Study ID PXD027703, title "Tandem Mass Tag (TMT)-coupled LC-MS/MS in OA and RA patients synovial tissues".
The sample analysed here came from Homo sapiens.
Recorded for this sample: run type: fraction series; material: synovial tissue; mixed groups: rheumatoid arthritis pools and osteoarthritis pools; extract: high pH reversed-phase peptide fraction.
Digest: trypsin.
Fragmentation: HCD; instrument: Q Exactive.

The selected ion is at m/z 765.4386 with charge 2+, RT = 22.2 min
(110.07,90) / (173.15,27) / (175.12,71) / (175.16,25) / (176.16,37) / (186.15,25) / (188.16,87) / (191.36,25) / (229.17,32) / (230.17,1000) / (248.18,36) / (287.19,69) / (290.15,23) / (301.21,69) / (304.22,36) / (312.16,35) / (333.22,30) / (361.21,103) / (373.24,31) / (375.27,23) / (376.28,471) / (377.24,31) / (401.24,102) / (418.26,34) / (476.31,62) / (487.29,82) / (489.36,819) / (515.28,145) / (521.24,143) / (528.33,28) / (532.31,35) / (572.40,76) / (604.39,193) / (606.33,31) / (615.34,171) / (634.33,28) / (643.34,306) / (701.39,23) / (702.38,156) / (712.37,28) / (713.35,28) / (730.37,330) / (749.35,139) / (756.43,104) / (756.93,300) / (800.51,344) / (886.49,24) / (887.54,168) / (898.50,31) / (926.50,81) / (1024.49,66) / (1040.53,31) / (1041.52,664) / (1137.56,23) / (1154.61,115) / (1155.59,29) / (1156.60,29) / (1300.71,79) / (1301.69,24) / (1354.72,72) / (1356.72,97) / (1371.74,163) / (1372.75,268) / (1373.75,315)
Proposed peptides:
* (+229.16)-GNNQSPVDIK(+229.16)	99%
PTMs: a TMT 6/10/11-plex tag on the N-terminus and a TMT 6/10/11-plex tag on K10
Monoisotopic mass: 1528.8615 Da
Share of listed intensity explained: 70%
Bond coverage: 8 of 9
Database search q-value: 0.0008
Taxon: Homo sapiens
Precursor neutral mass: 1528.863 Da
Specificity: one end was not made by the enzyme
Order not shown by the fragments: P6-V7
Peaks accounted for: 230.17 [tag ion] | 287.19 [b1] | 312.16 [internal PVD] | 373.24 [a2] | 376.28 [y1] | 401.24 [b2] | 487.29 [a3] | 489.36 [y2] | 515.28 [b3] | 604.39 [y3] | 615.34 [a4] | 643.34 [b4] | 702.38 [a5] | 712.37 [b5-H2O] | 713.35 [b5-NH3] | 730.37 [b5] | 756.43 [p-H2O++] | 756.93 [p-NH3++] | 800.51 [y5] | 887.54 [y6] | 898.50 [a7] | 926.50 [b7] | 1024.49 [b8-NH3] | 1041.52 [b8] | 1137.56 [b9-NH3] | 1154.61 [b9]